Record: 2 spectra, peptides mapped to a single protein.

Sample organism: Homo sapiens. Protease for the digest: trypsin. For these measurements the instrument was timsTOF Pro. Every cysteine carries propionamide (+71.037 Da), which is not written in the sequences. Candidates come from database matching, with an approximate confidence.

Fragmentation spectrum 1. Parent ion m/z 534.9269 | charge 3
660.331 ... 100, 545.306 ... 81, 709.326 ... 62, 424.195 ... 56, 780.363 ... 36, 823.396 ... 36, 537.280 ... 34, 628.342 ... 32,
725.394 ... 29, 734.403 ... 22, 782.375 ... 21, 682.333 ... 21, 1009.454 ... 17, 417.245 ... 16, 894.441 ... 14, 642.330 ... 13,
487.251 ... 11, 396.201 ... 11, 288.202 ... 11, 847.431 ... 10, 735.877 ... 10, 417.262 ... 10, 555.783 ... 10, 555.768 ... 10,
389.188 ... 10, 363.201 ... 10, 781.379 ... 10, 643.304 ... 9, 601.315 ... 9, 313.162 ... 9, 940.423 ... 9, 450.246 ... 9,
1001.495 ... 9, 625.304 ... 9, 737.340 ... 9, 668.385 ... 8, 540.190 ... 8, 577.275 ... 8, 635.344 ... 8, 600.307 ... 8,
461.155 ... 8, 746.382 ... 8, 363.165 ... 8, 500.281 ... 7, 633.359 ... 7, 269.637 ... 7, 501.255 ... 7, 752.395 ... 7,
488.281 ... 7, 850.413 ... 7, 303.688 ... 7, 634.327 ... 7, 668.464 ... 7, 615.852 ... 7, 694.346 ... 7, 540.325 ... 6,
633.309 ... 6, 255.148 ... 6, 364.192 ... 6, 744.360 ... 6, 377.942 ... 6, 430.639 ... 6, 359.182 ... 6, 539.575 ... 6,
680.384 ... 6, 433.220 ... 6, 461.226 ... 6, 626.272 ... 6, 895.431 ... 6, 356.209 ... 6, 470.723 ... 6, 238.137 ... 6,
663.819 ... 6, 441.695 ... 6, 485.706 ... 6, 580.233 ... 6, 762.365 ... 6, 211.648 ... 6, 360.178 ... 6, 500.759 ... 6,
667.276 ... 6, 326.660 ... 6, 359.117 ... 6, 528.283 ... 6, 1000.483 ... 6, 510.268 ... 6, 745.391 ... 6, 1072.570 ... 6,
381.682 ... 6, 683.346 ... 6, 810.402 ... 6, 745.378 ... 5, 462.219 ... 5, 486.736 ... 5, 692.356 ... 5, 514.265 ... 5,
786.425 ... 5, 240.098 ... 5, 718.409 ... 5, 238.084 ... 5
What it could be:
  SHAQLGDAYDQEIR, probability 99%
Ions assigned: 288.202 (y2), 417.245 (y3), 545.306 (y4), 660.331 (y5), 823.396 (y6), 894.441 (y7), 1009.454 (y8), 424.195 (b4), 537.280 (b5), 709.326 (b7), 780.363 (b8), 528.283 (y4-NH3), 642.330 (y5-H2O), 643.304 (y5-NH3), 577.275 (b6-NH3), 762.365 (b8-H2O), 381.682 (b8-H2O++), 396.201 (a4), 450.246 (internal HAQL)

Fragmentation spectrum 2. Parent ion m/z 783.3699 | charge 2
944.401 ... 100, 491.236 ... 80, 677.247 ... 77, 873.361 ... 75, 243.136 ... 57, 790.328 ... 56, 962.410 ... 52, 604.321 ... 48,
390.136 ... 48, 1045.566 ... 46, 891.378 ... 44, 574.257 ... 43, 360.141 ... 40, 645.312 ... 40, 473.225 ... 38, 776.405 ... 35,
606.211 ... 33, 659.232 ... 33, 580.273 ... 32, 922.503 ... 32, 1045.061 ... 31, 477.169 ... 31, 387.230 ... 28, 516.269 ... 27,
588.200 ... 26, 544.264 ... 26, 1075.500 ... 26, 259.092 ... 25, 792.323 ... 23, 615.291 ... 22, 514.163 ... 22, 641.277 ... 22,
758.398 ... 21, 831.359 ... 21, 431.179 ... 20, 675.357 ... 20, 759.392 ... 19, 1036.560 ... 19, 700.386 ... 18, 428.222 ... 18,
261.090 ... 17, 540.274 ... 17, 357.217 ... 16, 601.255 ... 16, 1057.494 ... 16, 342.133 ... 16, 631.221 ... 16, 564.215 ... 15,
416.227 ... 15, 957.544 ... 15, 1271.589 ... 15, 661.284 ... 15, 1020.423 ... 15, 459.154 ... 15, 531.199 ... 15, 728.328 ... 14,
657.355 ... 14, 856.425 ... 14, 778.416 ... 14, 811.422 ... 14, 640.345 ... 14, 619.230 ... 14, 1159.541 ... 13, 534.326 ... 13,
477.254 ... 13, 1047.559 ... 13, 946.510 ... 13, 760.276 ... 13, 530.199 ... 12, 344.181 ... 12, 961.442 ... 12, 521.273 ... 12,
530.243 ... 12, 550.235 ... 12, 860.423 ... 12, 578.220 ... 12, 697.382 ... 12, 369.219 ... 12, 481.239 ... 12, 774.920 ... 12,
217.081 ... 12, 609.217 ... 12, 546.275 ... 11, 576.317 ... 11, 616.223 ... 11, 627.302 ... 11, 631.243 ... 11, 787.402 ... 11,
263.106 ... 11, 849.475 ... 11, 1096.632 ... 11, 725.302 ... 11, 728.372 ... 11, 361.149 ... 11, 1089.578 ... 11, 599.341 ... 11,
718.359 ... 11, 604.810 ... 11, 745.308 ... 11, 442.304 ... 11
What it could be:
  SEMEEALTAITEEL, probability 99%
Ions assigned: 491.236 (y4), 604.321 (y5), 675.357 (y6), 776.405 (y7), 1089.578 (y10), 217.081 (b2), 477.169 (b4), 606.211 (b5), 677.247 (b6), 790.328 (b7), 891.378 (b8), 962.410 (b9), 1075.500 (b10), 243.136 (y2-H2O), 473.225 (y4-H2O), 758.398 (y7-H2O), 459.154 (b4-H2O), 588.200 (b5-H2O), 659.232 (b6-H2O), 873.361 (b8-H2O), 944.401 (b9-H2O), 1057.494 (b10-H2O), 259.092 (internal EE), 261.090 (internal EM), 342.133 (internal TEE-H2O), 344.181 (internal ITE), 357.217 (internal ALTA), 360.141 (internal TEE), 390.136 (internal EME)

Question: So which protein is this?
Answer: Neurofilament medium polypeptide (NEFM, P07197).

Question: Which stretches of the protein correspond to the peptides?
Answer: SHAQLGDAYDQEIR (142-155), SEMEEALTAITEEL (467-480).

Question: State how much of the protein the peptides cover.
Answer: 28 of 916 residues; coverage 3%.